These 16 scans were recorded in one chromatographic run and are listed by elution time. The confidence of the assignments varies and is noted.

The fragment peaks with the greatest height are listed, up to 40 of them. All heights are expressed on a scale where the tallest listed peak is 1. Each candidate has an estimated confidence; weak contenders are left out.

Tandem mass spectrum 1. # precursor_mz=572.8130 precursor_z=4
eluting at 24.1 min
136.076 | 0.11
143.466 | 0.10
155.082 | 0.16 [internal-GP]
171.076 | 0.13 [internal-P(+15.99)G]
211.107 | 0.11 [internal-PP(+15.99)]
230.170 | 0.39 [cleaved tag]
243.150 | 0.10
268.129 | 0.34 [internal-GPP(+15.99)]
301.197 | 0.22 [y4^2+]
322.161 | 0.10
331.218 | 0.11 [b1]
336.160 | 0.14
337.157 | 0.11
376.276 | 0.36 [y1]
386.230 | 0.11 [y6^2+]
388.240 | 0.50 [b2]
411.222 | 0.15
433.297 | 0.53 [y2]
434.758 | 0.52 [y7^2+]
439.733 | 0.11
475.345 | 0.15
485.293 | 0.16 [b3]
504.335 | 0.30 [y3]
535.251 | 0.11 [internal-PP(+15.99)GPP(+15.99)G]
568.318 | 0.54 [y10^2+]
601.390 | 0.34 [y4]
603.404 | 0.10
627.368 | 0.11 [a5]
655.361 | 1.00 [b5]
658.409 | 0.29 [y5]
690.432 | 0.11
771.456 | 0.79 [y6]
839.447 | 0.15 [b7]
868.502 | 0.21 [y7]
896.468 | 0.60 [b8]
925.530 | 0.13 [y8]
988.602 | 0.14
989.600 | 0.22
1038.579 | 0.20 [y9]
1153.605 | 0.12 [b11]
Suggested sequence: (+229.16)-TGPP(+15.99)GPSGISGPP(+15.99)GPP(+15.99)GPAGK(+229.16)
ID confidence: more likely than not

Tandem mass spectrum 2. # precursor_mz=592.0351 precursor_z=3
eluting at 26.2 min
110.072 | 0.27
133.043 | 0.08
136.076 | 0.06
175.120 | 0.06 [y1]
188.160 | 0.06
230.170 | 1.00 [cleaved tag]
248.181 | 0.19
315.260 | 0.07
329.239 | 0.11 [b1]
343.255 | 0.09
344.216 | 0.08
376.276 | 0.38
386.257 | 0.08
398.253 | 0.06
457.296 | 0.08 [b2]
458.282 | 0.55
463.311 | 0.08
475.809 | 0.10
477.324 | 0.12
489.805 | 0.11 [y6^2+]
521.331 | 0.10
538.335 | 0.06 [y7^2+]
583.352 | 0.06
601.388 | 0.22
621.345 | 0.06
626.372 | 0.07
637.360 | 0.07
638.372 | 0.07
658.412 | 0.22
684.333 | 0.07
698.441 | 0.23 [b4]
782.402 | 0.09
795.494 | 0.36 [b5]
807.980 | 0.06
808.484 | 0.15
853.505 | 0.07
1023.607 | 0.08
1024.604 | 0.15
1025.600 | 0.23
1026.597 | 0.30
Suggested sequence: (+229.16)-VQLQPM(+15.99)K(+229.16)TVVR with an M+1 precursor
ID confidence: highly likely
Mods: a TMT 6/10/11-plex tag on the N-terminus, oxidation on M6 and a TMT 6/10/11-plex tag on K7
Residues the ladder does not order: L3-Q4, M6-V10

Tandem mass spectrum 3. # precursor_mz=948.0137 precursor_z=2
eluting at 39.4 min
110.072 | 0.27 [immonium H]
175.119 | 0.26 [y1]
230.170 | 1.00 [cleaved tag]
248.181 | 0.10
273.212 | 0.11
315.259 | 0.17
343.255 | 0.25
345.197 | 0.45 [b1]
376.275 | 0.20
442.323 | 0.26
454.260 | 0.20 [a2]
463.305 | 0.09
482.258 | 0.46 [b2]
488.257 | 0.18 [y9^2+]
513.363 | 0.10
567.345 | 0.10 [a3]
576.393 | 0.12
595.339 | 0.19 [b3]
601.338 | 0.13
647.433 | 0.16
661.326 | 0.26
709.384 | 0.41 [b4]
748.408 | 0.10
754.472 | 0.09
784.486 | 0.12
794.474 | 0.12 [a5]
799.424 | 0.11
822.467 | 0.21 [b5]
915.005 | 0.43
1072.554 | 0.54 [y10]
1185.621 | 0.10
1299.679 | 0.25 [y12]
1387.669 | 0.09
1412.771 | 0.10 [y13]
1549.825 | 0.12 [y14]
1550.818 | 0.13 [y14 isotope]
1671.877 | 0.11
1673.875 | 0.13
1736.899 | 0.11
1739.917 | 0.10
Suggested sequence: (+229.16)-DHINLPGFSGQNPLR with an M+1 precursor
ID confidence: almost certain
Mods: a TMT 6/10/11-plex tag on the N-terminus
Residues the ladder does not order: G7-L14

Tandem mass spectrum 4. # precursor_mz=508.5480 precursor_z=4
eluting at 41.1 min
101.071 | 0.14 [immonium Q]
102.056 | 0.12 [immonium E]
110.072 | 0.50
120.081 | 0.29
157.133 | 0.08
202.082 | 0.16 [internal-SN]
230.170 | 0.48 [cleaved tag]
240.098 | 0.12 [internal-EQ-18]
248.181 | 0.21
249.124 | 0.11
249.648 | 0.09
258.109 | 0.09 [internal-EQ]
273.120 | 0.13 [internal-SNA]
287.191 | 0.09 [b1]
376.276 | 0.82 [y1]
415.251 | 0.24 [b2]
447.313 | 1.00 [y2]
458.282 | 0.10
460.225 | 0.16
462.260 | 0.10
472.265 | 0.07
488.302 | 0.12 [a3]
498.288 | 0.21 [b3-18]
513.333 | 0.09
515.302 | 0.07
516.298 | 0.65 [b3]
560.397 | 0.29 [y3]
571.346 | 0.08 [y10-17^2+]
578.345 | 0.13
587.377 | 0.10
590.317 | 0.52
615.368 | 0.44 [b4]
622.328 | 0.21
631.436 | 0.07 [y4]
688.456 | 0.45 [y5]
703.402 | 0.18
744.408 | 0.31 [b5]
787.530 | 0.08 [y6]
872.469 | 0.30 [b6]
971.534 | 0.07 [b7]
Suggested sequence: (+229.16)-GQTVEQVSNAVGALAK(+229.16) with an M+1 precursor
ID confidence: almost certain
Mods: a TMT 6/10/11-plex tag on the N-terminus and a TMT 6/10/11-plex tag on K16
Residues the ladder does not order: S8-A10

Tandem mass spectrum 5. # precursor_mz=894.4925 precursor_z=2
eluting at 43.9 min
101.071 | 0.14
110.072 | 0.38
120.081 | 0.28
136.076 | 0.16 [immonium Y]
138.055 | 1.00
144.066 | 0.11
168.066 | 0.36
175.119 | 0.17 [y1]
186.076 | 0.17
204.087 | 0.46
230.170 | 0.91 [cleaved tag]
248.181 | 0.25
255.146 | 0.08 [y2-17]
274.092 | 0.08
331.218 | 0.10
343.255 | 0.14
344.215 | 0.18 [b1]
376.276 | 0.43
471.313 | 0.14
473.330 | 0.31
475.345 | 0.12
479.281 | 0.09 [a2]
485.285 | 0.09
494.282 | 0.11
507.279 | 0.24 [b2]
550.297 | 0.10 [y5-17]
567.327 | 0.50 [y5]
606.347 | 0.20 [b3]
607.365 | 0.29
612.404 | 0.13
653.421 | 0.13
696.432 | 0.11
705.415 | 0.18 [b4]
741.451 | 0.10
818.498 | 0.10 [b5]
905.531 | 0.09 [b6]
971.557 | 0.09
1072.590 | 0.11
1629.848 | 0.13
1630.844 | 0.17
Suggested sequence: (+229.16)-NYVVLSWEPPTPR with an M+1 precursor
ID confidence: almost certain
Mods: a TMT 6/10/11-plex tag on the N-terminus
Residues the ladder does not order: W7-E8, P9-P12

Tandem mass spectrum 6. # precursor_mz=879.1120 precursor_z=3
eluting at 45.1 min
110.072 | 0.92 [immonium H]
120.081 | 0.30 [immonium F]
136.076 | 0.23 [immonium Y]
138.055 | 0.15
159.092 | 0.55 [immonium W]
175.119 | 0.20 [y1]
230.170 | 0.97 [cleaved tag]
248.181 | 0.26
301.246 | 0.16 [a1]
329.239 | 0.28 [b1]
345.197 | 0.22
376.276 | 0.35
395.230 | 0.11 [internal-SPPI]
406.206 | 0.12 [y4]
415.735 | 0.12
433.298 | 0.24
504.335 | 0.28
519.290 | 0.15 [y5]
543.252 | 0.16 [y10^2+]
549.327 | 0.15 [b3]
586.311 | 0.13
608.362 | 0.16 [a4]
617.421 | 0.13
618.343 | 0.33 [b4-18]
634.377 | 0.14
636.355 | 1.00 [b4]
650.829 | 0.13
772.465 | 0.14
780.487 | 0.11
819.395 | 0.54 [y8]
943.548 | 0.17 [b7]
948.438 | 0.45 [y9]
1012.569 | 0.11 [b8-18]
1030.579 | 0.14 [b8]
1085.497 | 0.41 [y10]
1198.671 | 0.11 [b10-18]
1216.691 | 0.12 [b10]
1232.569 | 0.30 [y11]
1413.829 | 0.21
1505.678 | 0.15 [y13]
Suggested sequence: (+229.16)-VYGSPPISVSWFHEGNEISSGR with an M+1 precursor
ID confidence: almost certain
Mods: a TMT 6/10/11-plex tag on the N-terminus
Residues the ladder does not order: Y2-G3, P5-I7, G15-E17, S19-G21

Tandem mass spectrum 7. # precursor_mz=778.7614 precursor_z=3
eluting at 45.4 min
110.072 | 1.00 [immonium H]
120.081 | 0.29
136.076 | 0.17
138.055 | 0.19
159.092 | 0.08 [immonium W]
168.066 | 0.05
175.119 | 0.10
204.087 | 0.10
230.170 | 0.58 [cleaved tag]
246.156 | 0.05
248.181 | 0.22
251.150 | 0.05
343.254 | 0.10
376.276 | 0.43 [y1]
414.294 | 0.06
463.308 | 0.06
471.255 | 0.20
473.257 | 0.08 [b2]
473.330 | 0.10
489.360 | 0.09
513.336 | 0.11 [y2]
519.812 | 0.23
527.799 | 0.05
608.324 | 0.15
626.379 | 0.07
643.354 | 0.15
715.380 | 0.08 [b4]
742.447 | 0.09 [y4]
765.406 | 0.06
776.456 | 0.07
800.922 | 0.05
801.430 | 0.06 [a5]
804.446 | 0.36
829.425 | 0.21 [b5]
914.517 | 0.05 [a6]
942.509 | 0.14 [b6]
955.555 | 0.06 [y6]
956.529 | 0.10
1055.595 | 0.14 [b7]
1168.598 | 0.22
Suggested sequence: (+229.16)-QDIENILHWNVTQHK(+229.16) with an M+1 precursor
ID confidence: more likely than not
Alternative assignments: (+229.16)-QDIENILHWN(+0.98)VTQHK(+229.16) (less likely)

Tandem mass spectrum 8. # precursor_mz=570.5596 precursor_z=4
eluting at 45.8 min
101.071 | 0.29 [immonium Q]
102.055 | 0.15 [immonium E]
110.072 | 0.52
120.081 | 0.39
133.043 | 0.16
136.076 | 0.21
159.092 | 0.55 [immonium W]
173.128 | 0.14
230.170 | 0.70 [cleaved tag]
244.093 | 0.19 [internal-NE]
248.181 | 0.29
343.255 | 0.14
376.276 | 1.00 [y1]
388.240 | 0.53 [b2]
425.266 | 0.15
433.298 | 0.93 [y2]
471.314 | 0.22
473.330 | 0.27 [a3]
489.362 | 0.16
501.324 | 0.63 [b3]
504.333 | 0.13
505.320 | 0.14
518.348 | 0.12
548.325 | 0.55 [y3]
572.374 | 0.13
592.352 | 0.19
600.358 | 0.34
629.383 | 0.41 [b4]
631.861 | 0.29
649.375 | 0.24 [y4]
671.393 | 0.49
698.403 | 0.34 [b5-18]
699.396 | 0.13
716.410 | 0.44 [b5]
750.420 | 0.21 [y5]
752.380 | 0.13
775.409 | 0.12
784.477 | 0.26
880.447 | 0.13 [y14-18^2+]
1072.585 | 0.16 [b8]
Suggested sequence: (+229.16)-SALQSINEWAAQTTDGK(+229.16) with an M+1 precursor
ID confidence: almost certain
Mods: a TMT 6/10/11-plex tag on the N-terminus and a TMT 6/10/11-plex tag on K17
Residues the ladder does not order: S1-A2, I6-E8, W9-Q12

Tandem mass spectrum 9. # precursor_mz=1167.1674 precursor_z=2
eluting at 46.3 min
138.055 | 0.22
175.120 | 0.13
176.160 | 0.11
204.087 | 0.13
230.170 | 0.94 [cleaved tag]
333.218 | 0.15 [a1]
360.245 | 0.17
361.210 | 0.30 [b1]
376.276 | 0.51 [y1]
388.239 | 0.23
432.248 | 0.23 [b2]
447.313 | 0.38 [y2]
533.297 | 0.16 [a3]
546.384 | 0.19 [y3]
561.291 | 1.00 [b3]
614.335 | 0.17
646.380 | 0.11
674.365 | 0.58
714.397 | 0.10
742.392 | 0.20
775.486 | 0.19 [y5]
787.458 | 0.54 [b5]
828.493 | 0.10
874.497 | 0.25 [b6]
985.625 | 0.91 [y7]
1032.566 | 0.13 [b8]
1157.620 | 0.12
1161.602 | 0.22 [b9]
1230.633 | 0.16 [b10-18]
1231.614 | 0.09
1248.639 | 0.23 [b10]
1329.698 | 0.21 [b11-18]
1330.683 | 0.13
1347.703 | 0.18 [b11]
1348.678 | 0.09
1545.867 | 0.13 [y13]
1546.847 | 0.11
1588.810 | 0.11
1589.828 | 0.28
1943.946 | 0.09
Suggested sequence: (+229.16)-MAEILSGTESVPLTQVAK(+229.16) with an M+1 precursor
ID confidence: almost certain
Mods: a TMT 6/10/11-plex tag on the N-terminus and a TMT 6/10/11-plex tag on K18
Residues the ladder does not order: G7-T8, P12-L13, T14-Q15

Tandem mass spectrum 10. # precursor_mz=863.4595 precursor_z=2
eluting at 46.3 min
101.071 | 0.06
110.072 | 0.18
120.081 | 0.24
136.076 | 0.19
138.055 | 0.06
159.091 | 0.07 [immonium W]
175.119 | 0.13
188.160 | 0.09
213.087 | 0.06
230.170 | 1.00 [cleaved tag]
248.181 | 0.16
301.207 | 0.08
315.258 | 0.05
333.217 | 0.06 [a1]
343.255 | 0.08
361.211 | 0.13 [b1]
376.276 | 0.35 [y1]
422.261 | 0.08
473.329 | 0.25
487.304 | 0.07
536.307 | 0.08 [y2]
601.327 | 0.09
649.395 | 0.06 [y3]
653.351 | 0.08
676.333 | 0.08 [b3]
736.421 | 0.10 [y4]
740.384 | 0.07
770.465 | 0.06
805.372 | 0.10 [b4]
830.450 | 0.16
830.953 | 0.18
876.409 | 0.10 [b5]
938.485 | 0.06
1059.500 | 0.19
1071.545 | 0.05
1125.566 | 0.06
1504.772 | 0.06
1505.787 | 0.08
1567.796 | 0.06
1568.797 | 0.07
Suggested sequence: (+229.16)-MWEEAISLC(+57.02)K(+229.16) with an M+1 precursor
ID confidence: almost certain
Mods: a TMT 6/10/11-plex tag on the N-terminus, carbamidomethylation on C9 and a TMT 6/10/11-plex tag on K10
Residues the ladder does not order: W2-E3

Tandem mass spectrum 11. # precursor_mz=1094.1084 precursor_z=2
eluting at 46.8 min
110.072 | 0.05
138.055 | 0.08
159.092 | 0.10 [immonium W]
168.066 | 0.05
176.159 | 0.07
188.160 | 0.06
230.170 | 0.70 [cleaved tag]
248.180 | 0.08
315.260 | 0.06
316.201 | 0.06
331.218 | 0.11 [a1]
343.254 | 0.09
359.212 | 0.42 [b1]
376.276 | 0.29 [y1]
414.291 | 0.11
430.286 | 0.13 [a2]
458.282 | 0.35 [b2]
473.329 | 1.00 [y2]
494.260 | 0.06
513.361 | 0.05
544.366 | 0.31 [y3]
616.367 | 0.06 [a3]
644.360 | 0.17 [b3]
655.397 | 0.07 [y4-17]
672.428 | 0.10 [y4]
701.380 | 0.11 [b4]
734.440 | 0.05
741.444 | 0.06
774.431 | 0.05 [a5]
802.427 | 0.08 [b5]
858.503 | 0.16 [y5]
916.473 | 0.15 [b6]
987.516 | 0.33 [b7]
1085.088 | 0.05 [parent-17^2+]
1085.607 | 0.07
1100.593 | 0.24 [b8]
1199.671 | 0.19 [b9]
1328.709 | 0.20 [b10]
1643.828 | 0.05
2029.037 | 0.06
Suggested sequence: (+229.16)-EVWGTNALVEWQAPK(+229.16) with an M+1 precursor
ID confidence: almost certain
Mods: a TMT 6/10/11-plex tag on the N-terminus and a TMT 6/10/11-plex tag on K15
Residues the ladder does not order: none

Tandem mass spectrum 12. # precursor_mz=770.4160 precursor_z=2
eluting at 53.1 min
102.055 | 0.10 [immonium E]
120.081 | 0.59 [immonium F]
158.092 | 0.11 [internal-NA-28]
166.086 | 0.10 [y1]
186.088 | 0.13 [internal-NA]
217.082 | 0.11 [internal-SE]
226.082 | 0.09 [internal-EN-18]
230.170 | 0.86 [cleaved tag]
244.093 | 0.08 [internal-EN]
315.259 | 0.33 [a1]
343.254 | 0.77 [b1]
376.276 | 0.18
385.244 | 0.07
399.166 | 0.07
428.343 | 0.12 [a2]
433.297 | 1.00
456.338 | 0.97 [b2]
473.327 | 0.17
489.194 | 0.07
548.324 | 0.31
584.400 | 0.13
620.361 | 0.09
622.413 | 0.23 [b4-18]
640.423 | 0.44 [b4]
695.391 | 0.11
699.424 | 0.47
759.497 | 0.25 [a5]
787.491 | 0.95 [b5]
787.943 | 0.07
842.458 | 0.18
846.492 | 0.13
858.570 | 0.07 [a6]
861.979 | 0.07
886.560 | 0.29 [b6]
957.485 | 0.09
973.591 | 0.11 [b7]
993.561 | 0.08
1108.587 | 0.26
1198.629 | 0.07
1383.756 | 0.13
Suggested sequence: (+229.16)-LLPSFVSSENAF
ID confidence: almost certain
Mods: a TMT 6/10/11-plex tag on the N-terminus
Residues the ladder does not order: P3-S4, S8-A11

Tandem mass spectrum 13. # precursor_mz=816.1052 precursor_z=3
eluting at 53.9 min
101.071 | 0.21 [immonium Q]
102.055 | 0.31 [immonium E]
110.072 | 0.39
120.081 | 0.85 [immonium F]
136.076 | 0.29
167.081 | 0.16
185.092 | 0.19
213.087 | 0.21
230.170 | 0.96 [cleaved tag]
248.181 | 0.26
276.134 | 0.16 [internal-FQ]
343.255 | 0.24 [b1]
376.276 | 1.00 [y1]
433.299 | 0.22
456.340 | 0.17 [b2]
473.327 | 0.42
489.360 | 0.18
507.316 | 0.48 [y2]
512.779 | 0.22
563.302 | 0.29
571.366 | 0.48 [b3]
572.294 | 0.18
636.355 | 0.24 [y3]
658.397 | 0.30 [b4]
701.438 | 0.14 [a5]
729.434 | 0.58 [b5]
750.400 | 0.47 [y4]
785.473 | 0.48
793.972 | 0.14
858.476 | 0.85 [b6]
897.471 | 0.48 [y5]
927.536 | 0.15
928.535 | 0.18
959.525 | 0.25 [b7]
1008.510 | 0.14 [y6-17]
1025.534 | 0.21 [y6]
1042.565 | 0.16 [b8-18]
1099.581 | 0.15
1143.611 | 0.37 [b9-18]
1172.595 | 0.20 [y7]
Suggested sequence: (+229.16)-ILDSAETTTLFQFNEMK(+229.16)
ID confidence: almost certain
Mods: a TMT 6/10/11-plex tag on the N-terminus and a TMT 6/10/11-plex tag on K17
Residues the ladder does not order: T8-L10

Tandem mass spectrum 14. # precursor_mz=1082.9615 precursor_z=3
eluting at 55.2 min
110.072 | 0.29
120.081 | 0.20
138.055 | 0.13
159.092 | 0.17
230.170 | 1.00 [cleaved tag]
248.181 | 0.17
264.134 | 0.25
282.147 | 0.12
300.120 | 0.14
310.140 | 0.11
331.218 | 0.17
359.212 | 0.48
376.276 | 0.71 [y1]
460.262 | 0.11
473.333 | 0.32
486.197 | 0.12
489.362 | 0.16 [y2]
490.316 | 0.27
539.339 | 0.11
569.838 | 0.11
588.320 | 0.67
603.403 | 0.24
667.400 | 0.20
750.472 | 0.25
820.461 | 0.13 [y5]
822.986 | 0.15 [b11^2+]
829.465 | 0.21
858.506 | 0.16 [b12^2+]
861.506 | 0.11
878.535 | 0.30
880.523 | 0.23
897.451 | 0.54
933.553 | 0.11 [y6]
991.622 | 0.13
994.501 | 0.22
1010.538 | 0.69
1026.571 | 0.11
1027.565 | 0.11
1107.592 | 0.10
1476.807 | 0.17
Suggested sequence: (+229.16)-LSVTDDK(+229.16)NTVLALRN(+0.98)TLIESDLK(+229.16)
ID confidence: more likely than not
Alternative assignments: (+229.16)-LSVTDDK(+229.16)NTVLALRNTLIESDLK(+229.16) with an M+1 precursor (less likely)

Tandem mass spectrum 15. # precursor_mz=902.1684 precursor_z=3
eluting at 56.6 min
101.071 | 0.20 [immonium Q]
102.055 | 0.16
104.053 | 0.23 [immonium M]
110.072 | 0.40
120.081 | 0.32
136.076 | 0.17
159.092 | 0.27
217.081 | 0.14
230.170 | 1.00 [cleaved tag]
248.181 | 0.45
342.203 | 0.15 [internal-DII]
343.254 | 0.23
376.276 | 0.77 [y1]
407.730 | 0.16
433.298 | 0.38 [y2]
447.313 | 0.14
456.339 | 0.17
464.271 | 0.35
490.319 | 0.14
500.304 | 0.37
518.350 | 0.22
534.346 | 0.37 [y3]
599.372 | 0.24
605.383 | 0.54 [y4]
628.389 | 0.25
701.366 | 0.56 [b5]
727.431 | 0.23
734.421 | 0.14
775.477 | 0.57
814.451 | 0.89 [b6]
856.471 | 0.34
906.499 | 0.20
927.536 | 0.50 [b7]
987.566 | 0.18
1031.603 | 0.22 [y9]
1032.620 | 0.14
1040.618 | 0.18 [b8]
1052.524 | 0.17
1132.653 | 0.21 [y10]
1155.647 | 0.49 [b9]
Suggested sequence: (+229.16)-DLGADIILDMATLTGAQGIATGK(+229.16) with an M+1 precursor
ID confidence: almost certain
Mods: a TMT 6/10/11-plex tag on the N-terminus and a TMT 6/10/11-plex tag on K23
Residues the ladder does not order: D1-D5, M10-L13, G15-I19

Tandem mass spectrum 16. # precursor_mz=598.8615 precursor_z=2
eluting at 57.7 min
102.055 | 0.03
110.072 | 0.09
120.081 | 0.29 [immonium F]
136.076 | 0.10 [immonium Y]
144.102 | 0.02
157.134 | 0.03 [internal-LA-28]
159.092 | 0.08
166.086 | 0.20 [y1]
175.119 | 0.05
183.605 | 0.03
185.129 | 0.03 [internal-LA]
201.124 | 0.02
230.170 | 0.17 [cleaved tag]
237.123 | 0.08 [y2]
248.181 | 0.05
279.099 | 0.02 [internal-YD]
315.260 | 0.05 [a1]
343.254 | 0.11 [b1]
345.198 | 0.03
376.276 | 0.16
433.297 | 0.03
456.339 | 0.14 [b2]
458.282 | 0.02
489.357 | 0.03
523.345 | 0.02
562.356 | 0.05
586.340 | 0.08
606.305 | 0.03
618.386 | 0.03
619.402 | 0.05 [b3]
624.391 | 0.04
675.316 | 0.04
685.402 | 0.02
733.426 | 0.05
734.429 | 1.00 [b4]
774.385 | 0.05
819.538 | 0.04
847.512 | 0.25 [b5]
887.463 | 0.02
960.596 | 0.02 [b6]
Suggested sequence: (+229.16)-ILYDILAF
ID confidence: almost certain
Mods: a TMT 6/10/11-plex tag on the N-terminus
Residues the ladder does not order: none

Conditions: Organism(s): Homo sapiens. Conditions of this sample: run type: fraction series; material: synovial tissue; mixed groups: rheumatoid arthritis pools and osteoarthritis pools; extract: high pH reversed-phase peptide fraction. Protease for the digest: trypsin. Fragmentation: HCD; instrument: Q Exactive.